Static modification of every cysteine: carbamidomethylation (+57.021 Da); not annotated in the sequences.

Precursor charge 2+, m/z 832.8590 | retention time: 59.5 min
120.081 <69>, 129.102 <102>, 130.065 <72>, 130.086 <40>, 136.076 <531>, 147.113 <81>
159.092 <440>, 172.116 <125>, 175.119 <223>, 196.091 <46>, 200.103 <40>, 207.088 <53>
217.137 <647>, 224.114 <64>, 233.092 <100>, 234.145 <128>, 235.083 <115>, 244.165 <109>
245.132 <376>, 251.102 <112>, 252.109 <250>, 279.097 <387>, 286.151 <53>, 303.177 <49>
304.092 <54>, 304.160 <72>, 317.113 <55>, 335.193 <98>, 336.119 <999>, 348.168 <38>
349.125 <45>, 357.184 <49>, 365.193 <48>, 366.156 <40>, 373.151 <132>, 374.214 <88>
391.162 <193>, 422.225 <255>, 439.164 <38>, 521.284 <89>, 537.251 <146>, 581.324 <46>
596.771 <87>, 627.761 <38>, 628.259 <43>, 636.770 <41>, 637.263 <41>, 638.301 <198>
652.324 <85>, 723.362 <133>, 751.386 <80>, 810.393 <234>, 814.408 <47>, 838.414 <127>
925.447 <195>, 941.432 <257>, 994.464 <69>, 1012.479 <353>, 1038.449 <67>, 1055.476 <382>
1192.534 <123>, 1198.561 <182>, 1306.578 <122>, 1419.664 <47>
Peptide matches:
- YDGMWSSSLTDSTSK	very high
Modified residues: none
Monoisotopic mass: 1663.7036 Da
Precursor mass error: -0.1 ppm
Intensity explained: 47%
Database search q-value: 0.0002
Precursor neutral mass: 1663.703 Da
Order not shown by the fragments: Y1-D2
Fragment assignments: 129.102 = y1-H2O, 130.086 = y1-NH3, 136.076 = imm(Y), 147.113 = y1, 159.092 = imm(W), 234.145 = y2, 251.102 = a2, 279.097 = b2, 335.193 = y3, 336.119 = b3, 422.225 = y4, 537.251 = y5, 638.301 = y6, 751.386 = y7, 838.414 = y8, 925.447 = y9, 994.464 = y10-H2O, 1012.479 = y10, 1198.561 = y11
Another precursor seems to contribute: MIINHNMSAMFAQR/2 at m/z 832.40, with 175.119 = y1, 245.132 = b2, 303.177 = y2, 374.214 = y3, 521.284 = y4, 652.324 = y5, 723.362 = b6, 810.393 = y7, 941.432 = b8, 1055.476 = y9, 1192.534 = y10, 1306.578 = y11, 1419.664 = y12

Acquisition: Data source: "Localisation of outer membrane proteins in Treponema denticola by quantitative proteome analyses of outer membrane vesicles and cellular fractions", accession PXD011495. The specimen is from Treponema denticola ATCC 35405. Recorded for this sample: strain: ATCC 35405. The peptides result from digestion with trypsin. MS instrument: Q Exactive.